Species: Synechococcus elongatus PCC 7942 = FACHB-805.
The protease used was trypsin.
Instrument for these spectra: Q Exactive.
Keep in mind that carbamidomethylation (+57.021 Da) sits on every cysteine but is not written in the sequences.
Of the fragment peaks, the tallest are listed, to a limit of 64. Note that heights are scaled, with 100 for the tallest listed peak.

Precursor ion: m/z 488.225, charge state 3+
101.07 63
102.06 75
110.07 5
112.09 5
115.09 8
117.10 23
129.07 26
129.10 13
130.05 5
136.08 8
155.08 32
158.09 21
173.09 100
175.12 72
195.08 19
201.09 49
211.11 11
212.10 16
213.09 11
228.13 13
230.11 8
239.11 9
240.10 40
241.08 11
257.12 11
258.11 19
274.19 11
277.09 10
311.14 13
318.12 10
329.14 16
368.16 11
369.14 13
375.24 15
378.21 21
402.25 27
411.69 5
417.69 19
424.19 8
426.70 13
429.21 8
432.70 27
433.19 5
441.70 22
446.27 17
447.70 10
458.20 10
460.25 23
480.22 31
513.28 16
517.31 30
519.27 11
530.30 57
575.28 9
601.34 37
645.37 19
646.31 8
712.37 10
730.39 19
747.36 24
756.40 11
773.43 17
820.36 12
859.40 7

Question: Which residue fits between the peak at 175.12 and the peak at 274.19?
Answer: Observed 99.07, residue mass 99.07, matched to valine (V).

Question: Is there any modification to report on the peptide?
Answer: Yes - oxidation on M6.

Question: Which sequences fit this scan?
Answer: AEQEQM[Oxidation]EAQQVR, probability 99%

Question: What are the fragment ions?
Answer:
101.07 → immonium Q
102.06 → immonium E
112.09 → immonium R-NH3
158.09 → y1-NH3
173.09 → a2
175.12 → y1
201.09 → b2
274.19 → y2
311.14 → b3-H2O
329.14 → b3
402.25 → y3
513.28 → y4-NH3
530.30 → y4
601.34 → y5
712.37 → y6-H2O
730.39 → y6

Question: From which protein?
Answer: Lipopolysaccharide assembly protein A domain-containing protein (Synpcc7942_1975, Q31LR4), residues 73 to 84.